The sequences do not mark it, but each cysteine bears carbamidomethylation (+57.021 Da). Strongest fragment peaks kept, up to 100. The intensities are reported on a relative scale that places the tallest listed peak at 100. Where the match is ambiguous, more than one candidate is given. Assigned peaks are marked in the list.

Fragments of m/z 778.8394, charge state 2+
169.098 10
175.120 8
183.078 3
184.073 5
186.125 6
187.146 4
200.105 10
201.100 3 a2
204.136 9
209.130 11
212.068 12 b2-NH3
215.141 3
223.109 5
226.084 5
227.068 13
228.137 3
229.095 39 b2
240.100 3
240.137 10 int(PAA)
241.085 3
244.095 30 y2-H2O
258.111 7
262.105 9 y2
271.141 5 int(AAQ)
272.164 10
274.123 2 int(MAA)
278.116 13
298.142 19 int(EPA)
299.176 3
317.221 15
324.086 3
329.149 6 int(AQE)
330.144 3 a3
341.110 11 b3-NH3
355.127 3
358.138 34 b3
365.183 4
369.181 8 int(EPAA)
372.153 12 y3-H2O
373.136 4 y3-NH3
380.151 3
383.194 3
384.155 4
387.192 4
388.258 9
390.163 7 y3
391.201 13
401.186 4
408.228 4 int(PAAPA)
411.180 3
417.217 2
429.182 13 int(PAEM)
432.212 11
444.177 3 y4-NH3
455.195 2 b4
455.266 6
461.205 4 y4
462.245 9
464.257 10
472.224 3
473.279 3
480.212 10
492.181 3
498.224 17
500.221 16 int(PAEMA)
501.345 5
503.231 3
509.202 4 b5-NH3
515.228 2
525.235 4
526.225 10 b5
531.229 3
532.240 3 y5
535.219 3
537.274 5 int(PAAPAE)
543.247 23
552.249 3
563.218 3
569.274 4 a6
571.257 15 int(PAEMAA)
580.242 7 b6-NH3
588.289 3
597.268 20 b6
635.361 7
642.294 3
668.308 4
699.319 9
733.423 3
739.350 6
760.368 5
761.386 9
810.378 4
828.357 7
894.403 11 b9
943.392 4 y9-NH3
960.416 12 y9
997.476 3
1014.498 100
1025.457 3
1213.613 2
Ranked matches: {"NNEPAAPAEMAAQEN": "almost certain"}
PTMs: none
Elemental formula: C62H97N19O26S
Theoretical neutral mass: 1555.6573 Da
Share of listed intensity explained: 41%
Bond coverage: 10 of 14
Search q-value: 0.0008
Source protein: T-complex protein 1 subunit gamma (101744569, A0A8R1WM51)
Position in protein: 526-540
Residues whose order the peaks leave open: P7-E9, E14-N15

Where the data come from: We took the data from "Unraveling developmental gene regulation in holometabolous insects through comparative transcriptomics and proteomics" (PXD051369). The sample material stems from Bombyx mori. The sample: material: whole animal; time: egg, freshly laid (white); stage: egg. Digestion of the proteins employed trypsin. Acquisition details: instrument Orbitrap Exploris 480, fragmentation HCD.